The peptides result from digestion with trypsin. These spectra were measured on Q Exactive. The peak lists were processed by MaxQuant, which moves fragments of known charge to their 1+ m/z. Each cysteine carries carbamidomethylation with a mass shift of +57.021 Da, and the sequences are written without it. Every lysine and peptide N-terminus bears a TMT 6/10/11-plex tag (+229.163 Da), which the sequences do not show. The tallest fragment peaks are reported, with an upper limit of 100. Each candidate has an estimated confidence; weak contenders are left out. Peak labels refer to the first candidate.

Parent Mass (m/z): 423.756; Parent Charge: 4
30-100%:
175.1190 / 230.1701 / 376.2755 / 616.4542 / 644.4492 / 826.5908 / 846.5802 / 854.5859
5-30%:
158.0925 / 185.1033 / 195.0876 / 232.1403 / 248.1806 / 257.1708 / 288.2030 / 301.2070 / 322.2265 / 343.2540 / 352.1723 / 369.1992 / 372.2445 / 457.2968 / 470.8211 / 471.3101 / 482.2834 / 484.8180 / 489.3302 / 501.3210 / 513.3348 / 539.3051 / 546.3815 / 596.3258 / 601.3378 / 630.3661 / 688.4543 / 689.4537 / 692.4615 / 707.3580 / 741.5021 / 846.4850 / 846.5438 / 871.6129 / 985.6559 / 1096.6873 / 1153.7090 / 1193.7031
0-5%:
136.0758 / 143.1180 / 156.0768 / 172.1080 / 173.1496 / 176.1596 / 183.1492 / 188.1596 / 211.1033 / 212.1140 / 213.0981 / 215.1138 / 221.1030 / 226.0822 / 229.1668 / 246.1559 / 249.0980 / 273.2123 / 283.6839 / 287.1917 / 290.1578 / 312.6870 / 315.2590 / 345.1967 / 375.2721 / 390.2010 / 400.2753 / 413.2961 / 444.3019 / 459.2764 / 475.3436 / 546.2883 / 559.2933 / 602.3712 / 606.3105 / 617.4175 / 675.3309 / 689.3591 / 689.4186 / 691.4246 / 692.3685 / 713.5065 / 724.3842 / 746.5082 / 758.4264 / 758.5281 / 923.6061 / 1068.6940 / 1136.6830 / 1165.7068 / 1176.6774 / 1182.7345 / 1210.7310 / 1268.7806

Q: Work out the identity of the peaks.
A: 175.1190 [y1 +R] | 232.1403 [y2 +G] | 369.1992 [y3 +H] | 185.1033 [y3^2] | 482.2834 [y4 +I] | 539.3051 [y5 +G] | 596.3258 [y6 +G] | 724.3842 [y7 +Q] | 287.1917 [b1 +G] | 644.4492 [b2 +K] | 741.5021 [b3 +P] | 854.5859 [b4 +I] | 484.8180 [b5^2 +N] | 1096.6873 [b6 +Q] | 1153.7090 [b7 +G] | 1210.7310 [b8 +G] | 158.0925 [y1-NH3] | 215.1138 [y2-NH3] | 352.1723 [y3-NH3] | 707.3580 [y7-NH3] | 1136.6830 [b7-NH3] | 1193.7031 [b8-NH3] | 616.4542 [a2] | 713.5065 [a3] | 826.5908 [a4] | 1068.6940 [a6] | 1182.7345 [a8] | 195.0876 [int(HG)] | 230.1701 [intact tag]

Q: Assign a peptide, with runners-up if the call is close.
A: GKPINQGGIHGR
Conf.: 99%
Other contenders: -